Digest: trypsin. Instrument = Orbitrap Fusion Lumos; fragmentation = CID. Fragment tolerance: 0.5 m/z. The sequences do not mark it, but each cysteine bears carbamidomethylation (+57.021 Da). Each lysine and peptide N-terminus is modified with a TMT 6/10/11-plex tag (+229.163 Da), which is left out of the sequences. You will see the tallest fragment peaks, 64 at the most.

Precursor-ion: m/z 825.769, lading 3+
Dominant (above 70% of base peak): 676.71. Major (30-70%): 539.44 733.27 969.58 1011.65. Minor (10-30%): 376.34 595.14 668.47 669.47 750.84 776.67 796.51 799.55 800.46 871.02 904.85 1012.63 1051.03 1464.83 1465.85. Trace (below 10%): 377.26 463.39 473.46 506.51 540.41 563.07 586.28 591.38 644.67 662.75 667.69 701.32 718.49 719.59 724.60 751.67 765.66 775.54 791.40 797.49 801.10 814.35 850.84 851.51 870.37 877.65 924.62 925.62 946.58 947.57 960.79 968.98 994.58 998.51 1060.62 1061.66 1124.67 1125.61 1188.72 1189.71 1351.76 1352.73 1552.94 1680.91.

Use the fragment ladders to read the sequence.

The precursor appears at m/z 825.769 with charge 3+; its neutral mass is 2474.285 Da.

y ladder (C-terminus first), start = water + proton (19.018):
y1 376.34: +357.32 = K(+229.16)
y2 539.44: +163.10 = Y
y3 668.47: +129.03 = E
y4 796.51: +128.04 = Q
y5 924.62: +128.11 = Q
y6 1011.65: +87.03 = S
y7 1124.67: +113.02 = L/I
From the last y ion to the whole peptide (MH+): 1350.62 = a gap (residues unknown)

b ions, from the N-terminus, starting at a proton (1.007):
b ion 799.55: +798.54 = a gap (residues unknown)
b ion 946.58: +147.03 = F
b ion 1060.62: +114.04 = N
b ion 1188.72: +128.10 = Q
b ion 1351.76: +163.04 = Y
b ion 1464.83: +113.07 = L/I

From these steps alone: <798.54>FNQYLSQQEYK. Mass does not tell L from I, so L stands for either.

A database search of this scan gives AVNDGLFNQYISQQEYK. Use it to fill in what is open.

798.54 = [TMT6plex]-AVNDGL (calculated 798.444)
The whole peptide comes to 2474.285 Da, against 2474.285 measured.

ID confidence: 99%
Matched peaks: [(376.34, "y1"), (377.26, "y1 isotope"), (506.51, "y6²⁺"), (539.44, "y2"), (540.41, "y2 isotope"), (563.07, "y7²⁺"), (595.14, "b9²⁺"), (644.67, "y8²⁺"), (668.47, "y3"), (669.47, "y3 isotope"), (676.71, "b10²⁺"), (733.27, "b11²⁺"), (765.66, "y10²⁺"), (776.67, "b12²⁺"), (796.51, "y4"), (797.49, "y4 isotope"), (799.55, "b6"), (904.85, "b14²⁺"), (924.62, "y5"), (925.62, "y5 isotope"), (946.58, "b7"), (947.57, "b7 isotope"), (968.98, "b15²⁺"), (994.58, "y6-NH3"), (1011.65, "y6"), (1012.63, "y6 isotope"), (1060.62, "b8"), (1124.67, "y7"), (1188.72, "b9"), (1351.76, "b10"), (1464.83, "b11")]